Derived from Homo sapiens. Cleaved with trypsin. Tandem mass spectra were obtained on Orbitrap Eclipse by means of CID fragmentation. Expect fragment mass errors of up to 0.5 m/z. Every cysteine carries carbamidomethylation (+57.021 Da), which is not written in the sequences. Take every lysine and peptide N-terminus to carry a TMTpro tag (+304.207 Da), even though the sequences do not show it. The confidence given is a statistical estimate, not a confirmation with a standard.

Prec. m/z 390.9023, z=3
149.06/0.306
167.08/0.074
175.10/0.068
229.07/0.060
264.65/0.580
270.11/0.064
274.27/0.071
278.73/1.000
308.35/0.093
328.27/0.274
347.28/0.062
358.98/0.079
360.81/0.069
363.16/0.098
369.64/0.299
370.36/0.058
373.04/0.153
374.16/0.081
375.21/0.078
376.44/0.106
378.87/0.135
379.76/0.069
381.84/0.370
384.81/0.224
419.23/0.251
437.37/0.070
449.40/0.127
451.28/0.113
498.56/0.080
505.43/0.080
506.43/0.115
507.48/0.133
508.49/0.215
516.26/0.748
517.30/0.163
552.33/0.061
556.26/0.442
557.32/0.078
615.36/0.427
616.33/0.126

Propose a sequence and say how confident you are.
1. GGHVEIVR	95%

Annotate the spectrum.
{"b3^2": 278.73, "y4": 516.26, "b3": 556.26, "y5": 615.36, "b4^2": 328.27, "b2": 419.23, "y4 M+1": 517.30, "b6^2": 449.40, "y5 M+1": 616.33, "y5^2": 308.35, "b3 M+1": 557.32, "y2": 274.27, "y1": 175.10}

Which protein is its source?
Kinase D-interacting substrate of 220 kDa (KIDINS220, Q9ULH0), residues 279 to 286.

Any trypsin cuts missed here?
None present.

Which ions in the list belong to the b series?
b2, b3, b4 and b6.